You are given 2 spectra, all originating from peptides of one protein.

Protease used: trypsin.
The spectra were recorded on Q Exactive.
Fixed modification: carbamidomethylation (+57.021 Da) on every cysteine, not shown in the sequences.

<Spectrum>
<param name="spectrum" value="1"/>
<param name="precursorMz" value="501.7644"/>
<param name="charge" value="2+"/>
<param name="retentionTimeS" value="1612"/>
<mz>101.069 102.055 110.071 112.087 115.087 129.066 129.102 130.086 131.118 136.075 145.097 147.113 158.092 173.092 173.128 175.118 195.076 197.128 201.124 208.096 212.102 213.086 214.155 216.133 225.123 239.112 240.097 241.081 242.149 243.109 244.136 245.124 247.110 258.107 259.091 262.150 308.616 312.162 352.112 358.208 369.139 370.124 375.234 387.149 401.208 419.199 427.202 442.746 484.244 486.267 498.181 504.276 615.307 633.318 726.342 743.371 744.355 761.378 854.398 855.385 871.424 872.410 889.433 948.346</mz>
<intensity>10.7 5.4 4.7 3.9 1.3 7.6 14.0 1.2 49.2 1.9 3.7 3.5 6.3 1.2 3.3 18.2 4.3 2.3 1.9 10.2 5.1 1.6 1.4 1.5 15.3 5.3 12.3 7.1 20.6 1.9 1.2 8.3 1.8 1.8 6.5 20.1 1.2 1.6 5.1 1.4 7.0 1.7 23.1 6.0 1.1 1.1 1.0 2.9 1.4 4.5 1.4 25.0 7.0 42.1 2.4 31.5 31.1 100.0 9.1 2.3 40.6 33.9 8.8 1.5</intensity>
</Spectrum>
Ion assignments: y(1) (175.118) | y(2) (262.150) | y(3) (375.234) | y(4) (504.276) | y(5) (633.318) | y(6) (761.378) | y(7) (889.433) | b(2) (242.149) | y(1)-NH3 (158.092) | y(2)-NH3 (245.124) | y(3)-NH3 (358.208) | y(4)-H2O (486.267) | y(5)-H2O (615.307) | y(6)-H2O (743.371) | y(6)-NH3 (744.355) | y(7)-H2O (871.424) | y(7)-NH3 (872.410) | b(2)-NH3 (225.123) | a(2) (214.155) | internal-LS-CO (173.128) | internal-LS (201.124) | internal-QE-H2O (240.097) | internal-EE-H2O (241.081) | internal-QE (258.107) | internal-EE (259.091) | internal-QEE-H2O (369.139) | internal-QEE (387.149) | immonium Q (101.069) | immonium E (102.055) | immonium R-NH3 (112.087)
Interpretation: LQQEELSR (prob. 99%)

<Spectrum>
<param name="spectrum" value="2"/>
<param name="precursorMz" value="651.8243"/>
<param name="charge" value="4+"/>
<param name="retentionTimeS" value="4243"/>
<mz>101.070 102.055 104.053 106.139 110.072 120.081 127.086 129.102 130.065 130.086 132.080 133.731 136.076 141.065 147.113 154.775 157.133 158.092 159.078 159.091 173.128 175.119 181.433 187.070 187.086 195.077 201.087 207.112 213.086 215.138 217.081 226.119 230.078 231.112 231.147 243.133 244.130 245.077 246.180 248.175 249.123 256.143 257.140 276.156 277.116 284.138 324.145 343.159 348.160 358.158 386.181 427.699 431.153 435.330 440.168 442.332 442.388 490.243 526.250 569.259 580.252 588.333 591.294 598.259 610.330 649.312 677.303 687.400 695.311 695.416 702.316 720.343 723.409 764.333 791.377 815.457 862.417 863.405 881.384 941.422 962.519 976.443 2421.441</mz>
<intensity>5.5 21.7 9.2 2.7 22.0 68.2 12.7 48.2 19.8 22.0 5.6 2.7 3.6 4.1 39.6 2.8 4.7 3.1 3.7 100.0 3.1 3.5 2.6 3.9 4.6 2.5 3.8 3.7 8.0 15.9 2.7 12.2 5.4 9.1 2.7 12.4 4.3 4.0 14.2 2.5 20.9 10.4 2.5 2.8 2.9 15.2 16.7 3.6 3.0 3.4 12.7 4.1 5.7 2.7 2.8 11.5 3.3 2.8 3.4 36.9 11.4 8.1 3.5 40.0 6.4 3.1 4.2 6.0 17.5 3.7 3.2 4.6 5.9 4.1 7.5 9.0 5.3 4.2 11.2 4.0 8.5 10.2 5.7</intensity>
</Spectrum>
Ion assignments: y(1) (147.113) | y(2) (246.180) | y(5) (588.333) | y(6) (687.400) | y(7) (815.457) | y(8) (962.519) | b(3) (386.181) | b(5) (598.259) | b(6) (695.311) | b(6)^2 (348.160) | b(7) (881.384) | y(1)-H2O (129.102) | y(1)-NH3 (130.086) | b(5)-H2O (580.252) | b(6)-H2O (677.303) | a(2) (257.140) | internal-PD (213.086) | internal-LE-CO (215.138) | internal-ED-CO (217.081) | internal-ND (230.078) | internal-FT-H2O (231.112) | internal-LE (243.133) | internal-DK (244.130) | internal-ED (245.077) | internal-FT (249.123) | internal-PW-CO (256.143) | internal-EF (277.116) | internal-PW (284.138) | internal-NDI (343.159) | immonium Q (101.070) | immonium E (102.055) | immonium H (110.072) | immonium F (120.081) | immonium W (159.091)
Interpretation: HFTPDPWLEFEDKFQVNDIVK (prob. 99%)

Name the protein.
Cytidylate kinase (cmk, A0AA87NSD3, Treponema medium).

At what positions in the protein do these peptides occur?
HFTPDPWLEFEDKFQVNDIVK (501-521), LQQEELSR (769-776).

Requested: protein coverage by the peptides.
29 of its 801 residues (4%).